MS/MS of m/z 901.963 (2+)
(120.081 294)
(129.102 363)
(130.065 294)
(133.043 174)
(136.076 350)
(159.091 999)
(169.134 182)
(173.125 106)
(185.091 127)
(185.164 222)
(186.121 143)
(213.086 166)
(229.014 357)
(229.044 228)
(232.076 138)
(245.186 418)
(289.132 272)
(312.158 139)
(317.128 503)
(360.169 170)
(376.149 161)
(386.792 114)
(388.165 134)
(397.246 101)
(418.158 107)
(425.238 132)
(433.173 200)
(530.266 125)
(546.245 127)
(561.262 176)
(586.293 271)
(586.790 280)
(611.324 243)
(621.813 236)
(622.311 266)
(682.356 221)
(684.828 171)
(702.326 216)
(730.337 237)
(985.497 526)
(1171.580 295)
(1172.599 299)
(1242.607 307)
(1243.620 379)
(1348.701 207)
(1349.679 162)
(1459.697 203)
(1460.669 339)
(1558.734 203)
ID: DPYGKPVDIWAC(+57.02)GVIL (about even, 50%); else DPYGKPVDLWAC(+57.02)GVIL (about even, 50%)
Observed mass: 1801.911 Da
Assignments for the leading candidate:
(120.081 294) = unassigned
(129.102 363) = unassigned
(130.065 294) = unassigned
(133.043 174) = imm C(cam)
(136.076 350) = imm Y
(159.091 999) = imm W
(169.134 182) = unassigned
(173.125 106) = unassigned
(185.091 127) = a2
(185.164 222) = unassigned
(186.121 143) = unassigned
(213.086 166) = b2
(229.014 357) = unassigned
(229.044 228) = unassigned
(232.076 138) = unassigned
(245.186 418) = y2
(289.132 272) = unassigned
(312.158 139) = internal PVD
(317.128 503) = internal C(+57.02)GV
(360.169 170) = unassigned
(376.149 161) = b3
(386.792 114) = unassigned
(388.165 134) = internal AC(+57.02)GV
(397.246 101) = unassigned
(418.158 107) = unassigned
(425.238 132) = internal PVDI
(433.173 200) = b4
(530.266 125) = unassigned
(546.245 127) = unassigned
(561.262 176) = b5
(586.293 271) = b10++
(586.790 280) = b10++ iso1
(611.324 243) = unassigned
(621.813 236) = b11++
(622.311 266) = b11++ iso1
(682.356 221) = internal PVDIWA
(684.828 171) = unassigned
(702.326 216) = unassigned
(730.337 237) = b13++
(985.497 526) = b9
(1171.580 295) = b10
(1172.599 299) = unassigned
(1242.607 307) = b11
(1243.620 379) = b11 iso1
(1348.701 207) = unassigned
(1349.679 162) = unassigned
(1459.697 203) = unassigned
(1460.669 339) = unassigned
(1558.734 203) = b14

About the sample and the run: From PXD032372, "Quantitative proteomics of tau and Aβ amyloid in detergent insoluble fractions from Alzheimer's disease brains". organism=Homo sapiens. Conditions of this sample: material: frontal cortex; clinical group: Alzheimer's disease. The digesting enzyme was trypsin. Mass spectrometer Orbitrap Eclipse, fragmentation HCD.